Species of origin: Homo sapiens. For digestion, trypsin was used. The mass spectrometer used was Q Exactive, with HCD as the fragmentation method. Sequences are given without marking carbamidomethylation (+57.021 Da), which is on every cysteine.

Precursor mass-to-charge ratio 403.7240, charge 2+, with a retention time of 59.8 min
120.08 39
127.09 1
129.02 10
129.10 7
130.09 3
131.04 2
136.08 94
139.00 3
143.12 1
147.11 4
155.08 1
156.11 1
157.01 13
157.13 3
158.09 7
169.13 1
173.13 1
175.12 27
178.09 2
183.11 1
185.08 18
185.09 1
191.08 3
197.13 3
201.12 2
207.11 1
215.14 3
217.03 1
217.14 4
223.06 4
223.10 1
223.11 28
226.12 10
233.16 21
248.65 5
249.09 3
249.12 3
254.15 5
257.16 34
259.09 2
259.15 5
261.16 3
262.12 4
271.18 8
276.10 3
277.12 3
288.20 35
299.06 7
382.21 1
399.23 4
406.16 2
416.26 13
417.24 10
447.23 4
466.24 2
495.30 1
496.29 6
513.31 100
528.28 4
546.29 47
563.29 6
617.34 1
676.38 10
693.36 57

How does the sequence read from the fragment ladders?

A neutral mass of 805.433 Da follows from the precursor at m/z 403.7240 with charge 2+.

y series, C-terminal end first, starting from the mass of water plus a proton (19.018):
y1 147.11: +128.09 = K
y 417.24: +270.13 = a gap, perhaps N + R
y 693.36: +276.12 = a gap, perhaps E + F
Spacing between the final y ion and MH+: 113.08 = L/I

b ladder from the N-terminus, baseline proton = 1.007:
b2 261.16: +260.15 = a gap, perhaps F + L/I
b 546.29: +285.13 = a gap, perhaps E + R, or V + W
Mass difference, last b ion to MH+ minus H2O: 242.14 = a gap, perhaps E + L/I, or K + N

The complement of y 693.36 lies 147.07 from b 261.16: F
The complement of y 417.24 lies 129.05 from b 261.16: maybe E
The complement of y 417.24 lies 156.08 from b 546.29: a gap, perhaps R, or G + V
The complement of y 147.11 lies 114.05 from b 546.29: N

Together the steps give LF(129.05 Da)(156.08 Da)NK, with each open stretch written as its mass. L is written for L/I.

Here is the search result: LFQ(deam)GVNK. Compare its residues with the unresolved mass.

Gap 129.05 -> Q(deam) (129.043)
Gap 156.08 -> GV (156.090)
Its calculated mass is 805.433 Da, and the precursor gives 805.433.

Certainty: very strong, 99%
Labelled peaks:
imm. F: 120.08
y1-18: 129.10
y1-17: 130.09
y1: 147.11
a2: 233.16
b2: 261.16
y4-18: 399.23
y4: 417.24
b5-18: 528.28
b5: 546.29
y6: 693.36